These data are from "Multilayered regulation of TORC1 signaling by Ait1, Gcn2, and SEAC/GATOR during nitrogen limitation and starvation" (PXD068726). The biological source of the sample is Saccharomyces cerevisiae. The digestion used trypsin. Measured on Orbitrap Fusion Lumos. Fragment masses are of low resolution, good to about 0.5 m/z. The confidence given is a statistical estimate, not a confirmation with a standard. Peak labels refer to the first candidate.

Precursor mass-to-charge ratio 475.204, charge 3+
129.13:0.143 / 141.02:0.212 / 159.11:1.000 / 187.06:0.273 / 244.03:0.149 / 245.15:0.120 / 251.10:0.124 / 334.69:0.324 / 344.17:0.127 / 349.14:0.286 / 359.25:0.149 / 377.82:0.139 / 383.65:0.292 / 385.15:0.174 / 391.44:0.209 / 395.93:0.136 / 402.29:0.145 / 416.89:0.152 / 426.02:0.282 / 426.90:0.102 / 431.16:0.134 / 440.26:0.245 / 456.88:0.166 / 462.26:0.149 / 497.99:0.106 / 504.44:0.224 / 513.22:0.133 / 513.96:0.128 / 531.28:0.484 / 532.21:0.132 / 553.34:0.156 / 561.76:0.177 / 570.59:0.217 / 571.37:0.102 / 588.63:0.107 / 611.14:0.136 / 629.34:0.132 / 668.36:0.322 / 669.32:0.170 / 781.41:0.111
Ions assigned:
  349.14 y3
  462.26 y4
  629.34 y5
  383.65 y6++
  440.26 y7++
  497.99 y8++
  187.06 b2
  244.03 y2-H2O
  531.28 y5-H3PO4
  668.36 y6-H3PO4
  334.69 y6-H3PO4++
  781.41 y7-H3PO4
  391.44 y7-H3PO4++
  159.11 a2
  532.21 y5-H3PO4 13C
  669.32 y6-H3PO4 13C
Assignment: DANEDLHS[+79.9663]LSSR
Posterior probability: 80%
Alternative assignments: DANEDLHSLSS[+79.9663]R, 10%; DANEDLHSLS[+79.9663]SR, 5%
Localization is not certain.
Protein: Protein EFR3 (EFR3, Q03653)
Residues: 764-775
Neutral mass: 1422.590 Da